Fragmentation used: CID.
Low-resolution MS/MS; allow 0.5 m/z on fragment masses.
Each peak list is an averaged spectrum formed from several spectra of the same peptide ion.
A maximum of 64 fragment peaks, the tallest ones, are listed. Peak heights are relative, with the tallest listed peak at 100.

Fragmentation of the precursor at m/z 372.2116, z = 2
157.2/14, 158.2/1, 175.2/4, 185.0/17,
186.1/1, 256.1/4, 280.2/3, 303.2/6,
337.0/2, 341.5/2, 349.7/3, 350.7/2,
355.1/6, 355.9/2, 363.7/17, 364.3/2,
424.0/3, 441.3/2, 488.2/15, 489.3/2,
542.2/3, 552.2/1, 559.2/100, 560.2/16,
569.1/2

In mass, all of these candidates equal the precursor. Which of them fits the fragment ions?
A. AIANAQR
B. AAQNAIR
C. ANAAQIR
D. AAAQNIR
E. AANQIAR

AIANAQR, listed as A. Looking at matched b and y ions, we get 10 for A, 3 for B, 4 for C, 3 for D and 3 for E.

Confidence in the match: 0.98
Peaks accounted for:
157.2  a2 or y1-H2O
175.2  y1
185.0  b2
256.1  b3
280.2  y5^2
303.2  y2
488.2  y4
489.3  y4 isotope
542.2  y5-NH3
559.2  y5
560.2  y5 isotope
569.1  b6